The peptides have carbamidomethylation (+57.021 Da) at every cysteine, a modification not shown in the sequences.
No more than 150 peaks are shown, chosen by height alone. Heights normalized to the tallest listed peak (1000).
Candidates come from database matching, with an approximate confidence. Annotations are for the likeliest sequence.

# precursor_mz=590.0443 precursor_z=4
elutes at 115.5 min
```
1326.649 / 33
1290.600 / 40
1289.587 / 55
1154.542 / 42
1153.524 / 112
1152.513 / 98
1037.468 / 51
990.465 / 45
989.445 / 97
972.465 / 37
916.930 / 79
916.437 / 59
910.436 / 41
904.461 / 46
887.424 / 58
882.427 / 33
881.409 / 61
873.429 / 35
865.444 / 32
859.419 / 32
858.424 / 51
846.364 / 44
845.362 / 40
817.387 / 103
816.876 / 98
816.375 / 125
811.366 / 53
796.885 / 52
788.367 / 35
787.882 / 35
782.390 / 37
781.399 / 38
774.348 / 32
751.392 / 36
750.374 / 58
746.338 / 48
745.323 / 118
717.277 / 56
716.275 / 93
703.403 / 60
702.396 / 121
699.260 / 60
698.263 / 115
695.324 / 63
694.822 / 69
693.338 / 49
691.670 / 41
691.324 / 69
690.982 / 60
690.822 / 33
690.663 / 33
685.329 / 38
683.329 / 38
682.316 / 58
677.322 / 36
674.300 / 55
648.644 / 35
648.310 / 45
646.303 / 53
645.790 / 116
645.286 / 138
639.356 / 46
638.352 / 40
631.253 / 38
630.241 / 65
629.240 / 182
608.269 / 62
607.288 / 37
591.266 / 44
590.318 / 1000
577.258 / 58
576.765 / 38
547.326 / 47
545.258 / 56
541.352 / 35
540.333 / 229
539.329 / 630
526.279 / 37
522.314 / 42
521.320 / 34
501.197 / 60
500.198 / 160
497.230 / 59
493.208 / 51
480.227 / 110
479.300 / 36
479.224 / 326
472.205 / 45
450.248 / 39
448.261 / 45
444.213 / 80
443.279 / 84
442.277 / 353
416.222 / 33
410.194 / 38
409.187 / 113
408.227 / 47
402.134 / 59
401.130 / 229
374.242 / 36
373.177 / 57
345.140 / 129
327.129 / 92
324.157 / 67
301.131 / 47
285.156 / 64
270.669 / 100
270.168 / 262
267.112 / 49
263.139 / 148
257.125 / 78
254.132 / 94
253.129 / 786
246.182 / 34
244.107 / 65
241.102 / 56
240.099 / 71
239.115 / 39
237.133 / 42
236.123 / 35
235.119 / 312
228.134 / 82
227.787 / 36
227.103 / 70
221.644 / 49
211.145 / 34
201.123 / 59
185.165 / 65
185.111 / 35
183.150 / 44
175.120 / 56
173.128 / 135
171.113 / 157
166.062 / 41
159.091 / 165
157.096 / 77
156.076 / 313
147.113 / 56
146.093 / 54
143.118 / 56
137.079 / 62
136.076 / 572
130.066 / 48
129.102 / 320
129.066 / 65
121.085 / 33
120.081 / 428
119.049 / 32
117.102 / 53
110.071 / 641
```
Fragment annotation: y1+ +H 156.076, y2+ +P 253.129, y4+ +PE 479.224, y5+ +E 608.269, y6+ +H 745.323, y8+ +MI 989.445, y9+ +Y 1152.513, y9++ 576.765, y10+ +H 1289.587, y10++ 645.286, y11++ +V 694.822, y13++ +GW 816.375, y15++ +SL 916.437, b2+ +LG 171.113, b13++ 750.374, y2-H2O+ 235.119, a2+ 143.118, int. GVQ 285.156, int. PEP 324.157, int. HYMI 545.258, Imm-H 110.071, Imm-Y 136.076, Imm-W 159.091, Imm-Y isotope 137.079, y2-H2O+ isotope 236.123, y2+ isotope 254.132, y4+ isotope 480.227, y10++ isotope 645.790, y11++ isotope 695.324, y13++ isotope 816.876, y9+ isotope 1153.524, y10+ isotope 1290.600
Match: LGVQQSLGWVHYMIHEPEPH
Estimated probability: 0.99
Modified residues: none
Share of listed intensity explained: 35%
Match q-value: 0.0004
Source protein: Cyclin-dependent kinases regulatory subunit 2 (Cks2, P56390)
Position in protein: 46-65
Taxon: Mus musculus
Peptide ends: one end was not made by the enzyme
Stretches of unproven order: L1-G2, V3-Q5, S6-L7, G8-W9, P17-E18

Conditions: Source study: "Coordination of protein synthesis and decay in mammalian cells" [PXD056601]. In terms of species, the sample is from Mus musculus. Enzymatic digestion was performed using trypsin. Spectra were recorded on Orbitrap Exploris 480 using HCD fragmentation.